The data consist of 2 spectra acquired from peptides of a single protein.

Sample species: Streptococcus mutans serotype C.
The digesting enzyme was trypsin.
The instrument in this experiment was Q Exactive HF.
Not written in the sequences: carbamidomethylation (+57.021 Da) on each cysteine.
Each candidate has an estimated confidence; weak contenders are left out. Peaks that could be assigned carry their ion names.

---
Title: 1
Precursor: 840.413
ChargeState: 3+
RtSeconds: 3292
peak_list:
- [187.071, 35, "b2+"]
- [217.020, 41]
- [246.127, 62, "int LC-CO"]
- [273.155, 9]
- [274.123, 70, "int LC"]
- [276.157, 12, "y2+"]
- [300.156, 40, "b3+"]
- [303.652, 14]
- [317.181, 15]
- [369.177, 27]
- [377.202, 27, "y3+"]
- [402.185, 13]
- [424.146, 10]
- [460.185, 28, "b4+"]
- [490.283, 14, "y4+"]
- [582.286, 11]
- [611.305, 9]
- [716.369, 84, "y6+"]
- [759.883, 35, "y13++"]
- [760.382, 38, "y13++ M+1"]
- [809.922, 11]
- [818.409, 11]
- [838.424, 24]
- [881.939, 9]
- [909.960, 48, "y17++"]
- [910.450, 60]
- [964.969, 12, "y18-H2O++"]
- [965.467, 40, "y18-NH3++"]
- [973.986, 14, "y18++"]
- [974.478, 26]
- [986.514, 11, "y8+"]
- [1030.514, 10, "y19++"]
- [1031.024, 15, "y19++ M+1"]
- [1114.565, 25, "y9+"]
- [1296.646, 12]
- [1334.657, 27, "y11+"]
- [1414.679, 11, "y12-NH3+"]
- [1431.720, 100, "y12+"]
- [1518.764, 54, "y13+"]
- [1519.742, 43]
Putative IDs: {"GELCLQGSGVSPGYQNRPELTEK": 0.99}

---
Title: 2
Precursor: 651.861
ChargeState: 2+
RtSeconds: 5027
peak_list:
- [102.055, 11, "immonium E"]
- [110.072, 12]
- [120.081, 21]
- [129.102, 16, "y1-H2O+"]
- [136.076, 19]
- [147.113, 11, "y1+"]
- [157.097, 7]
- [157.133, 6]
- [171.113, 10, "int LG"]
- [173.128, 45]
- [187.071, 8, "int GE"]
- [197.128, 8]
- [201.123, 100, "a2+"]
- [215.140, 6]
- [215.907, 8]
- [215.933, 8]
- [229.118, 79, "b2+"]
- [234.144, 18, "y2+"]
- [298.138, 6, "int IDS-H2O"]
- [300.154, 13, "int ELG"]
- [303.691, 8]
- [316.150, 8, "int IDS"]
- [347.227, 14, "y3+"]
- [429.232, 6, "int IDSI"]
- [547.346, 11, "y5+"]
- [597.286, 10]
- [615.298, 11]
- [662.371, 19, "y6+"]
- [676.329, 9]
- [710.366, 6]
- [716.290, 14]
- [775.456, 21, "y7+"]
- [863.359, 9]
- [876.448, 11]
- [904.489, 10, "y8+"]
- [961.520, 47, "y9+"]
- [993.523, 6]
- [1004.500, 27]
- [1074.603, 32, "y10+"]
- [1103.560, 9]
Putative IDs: {"VELGEIDSIISK": 0.99}

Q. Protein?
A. Bacitracin synthetase (bacD, Q8DTJ8).

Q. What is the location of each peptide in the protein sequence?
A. GELCLQGSGVSPGYQNRPELTEK (829-851), VELGEIDSIISK (896-907).

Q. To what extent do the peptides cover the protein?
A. Covered residues: 35/1455 (2%).